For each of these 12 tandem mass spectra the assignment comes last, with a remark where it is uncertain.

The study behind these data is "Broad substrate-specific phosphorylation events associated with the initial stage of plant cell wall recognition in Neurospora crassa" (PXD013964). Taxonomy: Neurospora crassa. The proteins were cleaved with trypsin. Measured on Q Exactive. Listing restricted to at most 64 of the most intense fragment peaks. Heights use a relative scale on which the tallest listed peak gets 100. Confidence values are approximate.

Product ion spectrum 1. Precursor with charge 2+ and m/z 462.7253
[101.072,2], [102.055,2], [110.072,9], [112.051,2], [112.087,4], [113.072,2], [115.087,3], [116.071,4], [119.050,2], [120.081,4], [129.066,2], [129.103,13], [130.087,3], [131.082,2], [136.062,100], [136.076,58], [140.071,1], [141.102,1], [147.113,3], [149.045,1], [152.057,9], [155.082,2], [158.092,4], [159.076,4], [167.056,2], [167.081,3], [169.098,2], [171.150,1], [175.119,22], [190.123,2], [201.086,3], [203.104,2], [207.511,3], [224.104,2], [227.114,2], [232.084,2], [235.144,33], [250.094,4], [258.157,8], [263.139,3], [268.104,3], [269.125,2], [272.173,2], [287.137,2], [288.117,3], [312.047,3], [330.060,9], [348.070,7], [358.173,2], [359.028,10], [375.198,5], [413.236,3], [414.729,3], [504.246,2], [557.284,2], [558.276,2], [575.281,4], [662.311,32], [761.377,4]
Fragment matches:
y1 175.119
y3 375.198
y4 504.246
y5 575.281
y6 662.311
y7 761.377
b2 263.139
y1-NH3 158.092
y2-NH3 287.137
y3-NH3 358.173
a2 235.144
int(SAE) 288.117
imm(E) 102.055
imm(R-NH3) 112.087
imm(Y) 136.076
ID: YVSAEAER (99%)
Bond coverage: 6 of 7

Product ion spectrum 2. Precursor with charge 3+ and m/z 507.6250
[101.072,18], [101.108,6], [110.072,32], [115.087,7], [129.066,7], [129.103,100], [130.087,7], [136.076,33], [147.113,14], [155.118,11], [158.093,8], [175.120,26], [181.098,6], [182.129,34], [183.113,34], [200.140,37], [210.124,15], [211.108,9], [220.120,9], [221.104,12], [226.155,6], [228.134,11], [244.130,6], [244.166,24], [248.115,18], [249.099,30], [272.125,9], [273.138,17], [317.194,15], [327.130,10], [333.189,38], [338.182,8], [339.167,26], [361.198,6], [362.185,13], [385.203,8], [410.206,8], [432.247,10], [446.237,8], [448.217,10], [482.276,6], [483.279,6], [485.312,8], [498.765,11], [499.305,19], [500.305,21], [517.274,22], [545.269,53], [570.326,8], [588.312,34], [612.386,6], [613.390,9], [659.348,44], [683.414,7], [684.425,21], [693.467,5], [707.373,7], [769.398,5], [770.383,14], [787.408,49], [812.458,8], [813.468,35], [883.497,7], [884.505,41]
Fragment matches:
y1 175.120
y3 333.189
y4 448.217
y5 545.269
y5++ 273.138
y1-NH3 158.093
b2-H2O 248.115
b2-NH3 249.099
b3-H2O 361.198
b3-NH3 362.185
a1 101.072
int(IKDK) 485.312
imm(K) 101.108
imm(H) 110.072
ID: QHIIKDKIPDGTR (90%)
Bond coverage: 4 of 12

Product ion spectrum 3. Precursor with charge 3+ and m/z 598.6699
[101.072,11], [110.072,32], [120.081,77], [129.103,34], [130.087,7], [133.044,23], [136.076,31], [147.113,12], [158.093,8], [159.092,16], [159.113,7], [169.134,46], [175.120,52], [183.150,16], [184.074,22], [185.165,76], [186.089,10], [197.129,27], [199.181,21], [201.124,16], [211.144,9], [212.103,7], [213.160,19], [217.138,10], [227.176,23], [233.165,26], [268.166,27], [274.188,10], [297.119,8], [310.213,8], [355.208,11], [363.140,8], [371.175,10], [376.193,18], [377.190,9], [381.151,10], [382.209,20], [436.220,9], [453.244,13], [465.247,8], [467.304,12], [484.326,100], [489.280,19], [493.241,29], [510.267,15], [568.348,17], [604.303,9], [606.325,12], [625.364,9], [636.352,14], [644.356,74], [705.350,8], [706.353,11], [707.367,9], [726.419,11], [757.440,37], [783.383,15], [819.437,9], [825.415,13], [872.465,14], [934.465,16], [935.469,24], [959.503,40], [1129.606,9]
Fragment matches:
y1 175.120
y2 274.188
y4 484.326
y5 644.356
y6 757.440
y7 872.465
y8 959.503
y10 1129.606
b2 213.160
b3 310.213
y1-NH3 158.093
a2 185.165
int(PVA) 268.166
int(IC(cam)P) 371.175
int(PVAN) 382.209
int(PVANA) 453.244
int(PVANAG) 510.267
imm(C(cam)) 133.044
ID: VIPVANAGISDIC(cam)PIVR (99%)
Bond coverage: 10 of 16

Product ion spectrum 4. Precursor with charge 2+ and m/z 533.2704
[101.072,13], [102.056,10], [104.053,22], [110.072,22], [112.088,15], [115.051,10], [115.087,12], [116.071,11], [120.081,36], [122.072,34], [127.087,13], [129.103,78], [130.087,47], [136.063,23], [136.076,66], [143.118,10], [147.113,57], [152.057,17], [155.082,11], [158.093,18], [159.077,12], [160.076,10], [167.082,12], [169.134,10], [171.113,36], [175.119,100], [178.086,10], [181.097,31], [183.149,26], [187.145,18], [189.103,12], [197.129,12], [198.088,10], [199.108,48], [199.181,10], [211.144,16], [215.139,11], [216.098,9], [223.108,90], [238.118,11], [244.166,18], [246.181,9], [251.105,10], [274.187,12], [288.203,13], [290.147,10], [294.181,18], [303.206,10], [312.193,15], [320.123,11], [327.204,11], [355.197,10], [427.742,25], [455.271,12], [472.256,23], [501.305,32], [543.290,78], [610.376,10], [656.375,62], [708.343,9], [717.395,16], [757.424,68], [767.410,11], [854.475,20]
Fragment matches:
y1 175.119
y2 290.147
b2 211.144
b3 312.193
y1-NH3 158.093
y4-H3PO4 472.256
y5-H3PO4 543.290
y6-H3PO4 656.375
y7-H3PO4 757.424
y8-H3PO4 854.475
y8-H3PO4++ 427.742
b3-H2O 294.181
a2 183.149
imm(R-NH3) 112.088
ID: IPTIAIS(ph)DR (90%)
Bond coverage: 4 of 8

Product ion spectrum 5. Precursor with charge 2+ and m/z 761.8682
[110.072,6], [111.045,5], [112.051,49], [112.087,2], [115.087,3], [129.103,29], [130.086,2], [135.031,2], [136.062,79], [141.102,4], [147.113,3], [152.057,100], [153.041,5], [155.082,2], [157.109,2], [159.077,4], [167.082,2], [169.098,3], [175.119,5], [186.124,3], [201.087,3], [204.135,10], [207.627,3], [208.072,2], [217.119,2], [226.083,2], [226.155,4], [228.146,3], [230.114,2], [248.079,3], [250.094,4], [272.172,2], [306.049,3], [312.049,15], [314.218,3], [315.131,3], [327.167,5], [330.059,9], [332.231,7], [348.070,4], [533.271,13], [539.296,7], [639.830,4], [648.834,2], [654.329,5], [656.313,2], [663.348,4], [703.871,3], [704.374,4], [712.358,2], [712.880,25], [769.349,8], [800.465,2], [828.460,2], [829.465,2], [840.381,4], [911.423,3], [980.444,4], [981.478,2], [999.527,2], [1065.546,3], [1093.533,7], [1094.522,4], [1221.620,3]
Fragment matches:
y1 147.113
y2 204.135
y3 332.231
b2 228.146
b5 539.296
b7 769.349
b8 840.381
b9 911.423
y1-H2O 129.103
y1-NH3 130.086
y2-H2O 186.124
y3-H2O 314.218
b10-H3PO4 980.444
b11-H3PO4 1093.533
b12-H3PO4 1221.620
b13-H3PO4++ 639.830
precursor-H3PO4++ 712.880
imm(R-NH3) 112.087
ID: RAPVDDDAAS(ph)IKGK (99%)
Bond coverage: 8 of 13

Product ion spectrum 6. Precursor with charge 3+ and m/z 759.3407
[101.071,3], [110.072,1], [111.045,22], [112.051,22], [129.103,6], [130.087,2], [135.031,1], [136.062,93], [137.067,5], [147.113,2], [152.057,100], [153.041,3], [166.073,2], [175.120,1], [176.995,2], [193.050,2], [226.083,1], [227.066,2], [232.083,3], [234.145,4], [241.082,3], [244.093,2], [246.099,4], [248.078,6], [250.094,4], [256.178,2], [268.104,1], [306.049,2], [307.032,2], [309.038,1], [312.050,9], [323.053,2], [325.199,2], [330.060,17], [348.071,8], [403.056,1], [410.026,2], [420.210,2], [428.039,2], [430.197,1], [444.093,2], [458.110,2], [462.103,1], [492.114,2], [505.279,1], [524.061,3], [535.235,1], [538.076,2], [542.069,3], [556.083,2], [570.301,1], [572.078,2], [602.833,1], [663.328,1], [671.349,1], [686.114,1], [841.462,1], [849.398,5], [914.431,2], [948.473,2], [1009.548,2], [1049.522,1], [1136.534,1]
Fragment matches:
y1 147.113
y2 234.145
y4 420.210
y5 535.235
y6 663.328
y8 849.398
y9 948.473
y10 1049.522
y11 1136.534
b2 256.178
y1-H2O 129.103
y1-NH3 130.087
b3-H3PO4 325.199
b6-H3PO4 570.301
b7-H3PO4 671.349
b9-H3PO4 914.431
imm(Q) 101.071
ID: RVS(ph)GTSTQDQSTVGEKDGESK (50%); alternatively RVSGTS(ph)TQDQSTVGEKDGESK (20%); alternatively RVSGT(ph)STQDQSTVGEKDGESK (10%); alternatively RVSGTST(ph)QDQSTVGEKDGESK (10%)
Positional isomers that this scan does not fully resolve.

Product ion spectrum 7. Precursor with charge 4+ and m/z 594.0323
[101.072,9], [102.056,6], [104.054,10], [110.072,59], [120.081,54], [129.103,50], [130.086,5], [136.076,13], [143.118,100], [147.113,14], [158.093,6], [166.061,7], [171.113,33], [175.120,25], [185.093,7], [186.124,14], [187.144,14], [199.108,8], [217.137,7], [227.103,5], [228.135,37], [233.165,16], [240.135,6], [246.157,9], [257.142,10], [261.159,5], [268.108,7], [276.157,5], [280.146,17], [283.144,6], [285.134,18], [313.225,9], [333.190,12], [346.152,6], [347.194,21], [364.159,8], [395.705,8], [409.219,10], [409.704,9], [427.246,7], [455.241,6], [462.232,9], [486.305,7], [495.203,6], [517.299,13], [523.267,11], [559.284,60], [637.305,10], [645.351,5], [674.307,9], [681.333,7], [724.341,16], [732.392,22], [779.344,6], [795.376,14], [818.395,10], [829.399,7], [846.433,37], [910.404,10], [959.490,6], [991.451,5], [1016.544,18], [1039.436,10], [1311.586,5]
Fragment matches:
y1 175.120
y2 246.157
y3 409.219
y4 523.267
y5 637.305
y6 724.341
y7 795.376
y8 910.404
y9 1039.436
y12 1311.586
b2 171.113
b4 455.241
b6 681.333
b7 818.395
b7++ 409.704
y1-NH3 158.093
a2 143.118
a4 427.246
int(GK) 186.124
int(PE-CO) 199.108
int(PE) 227.103
int(LF-CO) 233.165
int(FH-CO) 257.142
int(LF) 261.159
int(FH) 285.134
int(PEHM) 495.203
imm(E) 102.056
imm(M) 104.054
imm(H) 110.072
imm(F) 120.081
imm(Y) 136.076
ID: GLFHPEHMISGKEDASNNYAR (99%)
Bond coverage: 14 of 20

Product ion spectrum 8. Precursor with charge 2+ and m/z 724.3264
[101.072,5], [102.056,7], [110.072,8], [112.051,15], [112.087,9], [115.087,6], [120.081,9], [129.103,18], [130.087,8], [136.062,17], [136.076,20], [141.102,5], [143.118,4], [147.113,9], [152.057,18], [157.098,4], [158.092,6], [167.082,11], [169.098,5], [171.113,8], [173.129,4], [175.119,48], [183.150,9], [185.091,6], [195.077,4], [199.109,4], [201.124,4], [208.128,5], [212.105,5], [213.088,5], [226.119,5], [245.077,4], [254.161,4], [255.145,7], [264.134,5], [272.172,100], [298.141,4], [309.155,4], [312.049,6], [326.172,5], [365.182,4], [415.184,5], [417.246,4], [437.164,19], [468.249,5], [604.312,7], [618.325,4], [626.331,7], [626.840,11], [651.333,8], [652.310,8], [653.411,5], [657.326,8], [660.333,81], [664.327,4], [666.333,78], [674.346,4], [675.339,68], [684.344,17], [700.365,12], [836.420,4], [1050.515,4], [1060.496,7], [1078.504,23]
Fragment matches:
y1 175.119
y2 272.172
b2 226.119
b4 468.249
y1-NH3 158.092
y2-H2O 254.161
y2-NH3 255.145
b10-H3PO4 1078.504
a1 101.072
precursor-H3PO4++ 675.339
imm(E) 102.056
imm(R-NH3) 112.087
ID: QPIEIPSDDT(ph)PR (65%); alternatively QPIEIPS(ph)DDTPR (25%)
Positional isomers that this scan does not fully resolve.

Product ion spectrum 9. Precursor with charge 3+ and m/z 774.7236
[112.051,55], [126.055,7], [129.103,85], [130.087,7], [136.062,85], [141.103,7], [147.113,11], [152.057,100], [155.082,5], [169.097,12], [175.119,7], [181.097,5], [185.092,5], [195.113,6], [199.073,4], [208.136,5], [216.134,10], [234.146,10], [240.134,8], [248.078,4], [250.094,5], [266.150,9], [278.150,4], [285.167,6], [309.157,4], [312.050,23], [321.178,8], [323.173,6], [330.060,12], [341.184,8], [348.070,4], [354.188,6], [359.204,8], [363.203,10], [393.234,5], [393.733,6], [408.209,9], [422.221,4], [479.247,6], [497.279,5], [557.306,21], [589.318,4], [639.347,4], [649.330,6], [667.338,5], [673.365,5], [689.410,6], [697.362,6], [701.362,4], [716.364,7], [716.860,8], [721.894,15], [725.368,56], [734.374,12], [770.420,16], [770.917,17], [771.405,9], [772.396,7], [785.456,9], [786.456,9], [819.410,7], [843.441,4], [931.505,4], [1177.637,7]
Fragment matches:
y1 175.119
y3 359.204
y5 557.306
y16++ 819.410
y7-H3PO4 697.362
y10-H3PO4++ 497.279
y12-H3PO4 1177.637
y12-H3PO4++ 589.318
y14-H3PO4++ 673.365
y15-H3PO4++ 721.894
y16-H3PO4++ 770.420
b2-H2O 199.073
b7-H2O 667.338
y16-H3PO4++ isotope 770.917
ID: ESKPAATPPPAPSPAKAS(ph)PTPSR (90%)
Bond coverage: 4 of 22

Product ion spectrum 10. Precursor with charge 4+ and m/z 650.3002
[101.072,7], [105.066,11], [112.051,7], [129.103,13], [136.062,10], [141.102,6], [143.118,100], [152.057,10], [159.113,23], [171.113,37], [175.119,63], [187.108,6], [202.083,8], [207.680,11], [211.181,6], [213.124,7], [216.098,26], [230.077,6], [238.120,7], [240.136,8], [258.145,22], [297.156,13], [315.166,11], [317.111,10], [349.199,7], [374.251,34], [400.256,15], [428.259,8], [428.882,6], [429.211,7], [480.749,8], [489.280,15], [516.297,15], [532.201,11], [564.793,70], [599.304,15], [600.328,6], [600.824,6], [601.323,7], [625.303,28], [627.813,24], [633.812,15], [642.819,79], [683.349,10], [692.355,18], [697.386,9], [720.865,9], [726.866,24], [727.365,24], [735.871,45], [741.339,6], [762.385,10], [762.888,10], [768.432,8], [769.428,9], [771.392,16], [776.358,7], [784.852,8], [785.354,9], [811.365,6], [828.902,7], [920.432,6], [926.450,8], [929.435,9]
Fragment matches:
y1 175.119
y3 374.251
y4 489.280
y7+++ 297.156
y8++ 480.749
y10++ 564.793
y13++ 741.339
y14++ 784.852
b2 171.113
b3 258.145
b4 315.166
y11-H3PO4++ 599.304
y12-H3PO4++ 642.819
y13-H3PO4++ 692.355
y14-H3PO4++ 735.871
y15-H3PO4++ 771.392
y15-H2O++ 811.365
y16-H3PO4++ 828.902
y18-H3PO4++ 929.435
b3-H2O 240.136
a2 143.118
int(SV-CO) 159.113
int(SV) 187.108
int(SN) 202.083
int(SQ) 216.098
int(ND) 230.077
int(SND) 317.111
imm(Q) 101.072
y14++ isotope 785.354
ID: GLSGLSQSNDASVSS(ph)PAAERDDAKR (98%)
Bond coverage: 11 of 24

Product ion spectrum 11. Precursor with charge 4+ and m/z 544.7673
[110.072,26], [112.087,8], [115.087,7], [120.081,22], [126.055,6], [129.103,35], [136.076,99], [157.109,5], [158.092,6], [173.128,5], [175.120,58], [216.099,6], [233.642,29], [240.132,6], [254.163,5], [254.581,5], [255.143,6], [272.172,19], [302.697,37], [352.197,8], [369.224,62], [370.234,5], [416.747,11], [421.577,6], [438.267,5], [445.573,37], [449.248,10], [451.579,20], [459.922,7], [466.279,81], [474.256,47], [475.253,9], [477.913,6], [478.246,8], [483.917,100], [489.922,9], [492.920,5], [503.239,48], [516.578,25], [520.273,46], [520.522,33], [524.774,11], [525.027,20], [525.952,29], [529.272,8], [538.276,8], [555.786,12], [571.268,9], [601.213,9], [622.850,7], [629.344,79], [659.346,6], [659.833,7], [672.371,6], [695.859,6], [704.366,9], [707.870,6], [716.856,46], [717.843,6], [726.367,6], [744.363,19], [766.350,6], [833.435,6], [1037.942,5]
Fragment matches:
y1 175.120
y2 272.172
y3 369.224
y4 466.279
y4++ 233.642
y5 629.344
y6 744.363
y13+++ 525.952
b5 601.213
b12++ 716.856
b13+++ 516.578
y1-H2O 157.109
y1-NH3 158.092
y2-H2O 254.163
y2-NH3 255.143
y3-NH3 352.197
y4-NH3 449.248
y6-H2O 726.367
b5-H3PO4 503.239
precursor-H3PO4++++ 520.273
imm(R-NH3) 112.087
imm(Y) 136.076
precursor-H3PO4++++ isotope 520.522
ID: GGYRS(ph)PPRRPIDDYPPPR (90%)
Bond coverage: 7 of 17

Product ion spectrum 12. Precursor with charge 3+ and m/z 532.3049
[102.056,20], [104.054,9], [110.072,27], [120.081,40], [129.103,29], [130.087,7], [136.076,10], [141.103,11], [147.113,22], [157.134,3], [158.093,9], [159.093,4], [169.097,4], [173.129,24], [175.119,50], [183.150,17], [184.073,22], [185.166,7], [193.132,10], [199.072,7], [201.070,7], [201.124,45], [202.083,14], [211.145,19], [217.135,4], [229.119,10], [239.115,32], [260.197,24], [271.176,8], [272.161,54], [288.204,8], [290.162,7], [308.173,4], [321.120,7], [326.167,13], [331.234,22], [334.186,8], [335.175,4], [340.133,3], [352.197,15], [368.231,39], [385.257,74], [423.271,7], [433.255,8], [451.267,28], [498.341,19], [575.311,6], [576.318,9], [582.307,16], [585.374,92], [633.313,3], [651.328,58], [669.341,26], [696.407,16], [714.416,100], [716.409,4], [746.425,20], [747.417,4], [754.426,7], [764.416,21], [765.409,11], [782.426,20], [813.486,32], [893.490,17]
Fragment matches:
y1 175.119
y2 288.204
y3 385.257
y3++ 193.132
y4 498.341
y5 585.374
y6 714.416
y7 813.486
b2 239.115
b3 352.197
b4 451.267
b5 582.307
b6 669.341
b6++ 335.175
b7 782.426
y1-NH3 158.093
y2-NH3 271.176
y3-NH3 368.231
y6-H2O 696.407
b3-H2O 334.186
b4-H2O 433.255
b4-H2O++ 217.135
b6-H2O 651.328
b6-H2O++ 326.167
b7-H2O 764.416
a4 423.271
a7 754.426
int(SL-CO) 173.129
int(LP-CO) 183.150
int(SL) 201.124
int(LP) 211.145
int(VE) 229.119
imm(E) 102.056
imm(M) 104.054
imm(H) 110.072
ID: HTIVMSLVESLPLR (99%)
Bond coverage: 12 of 13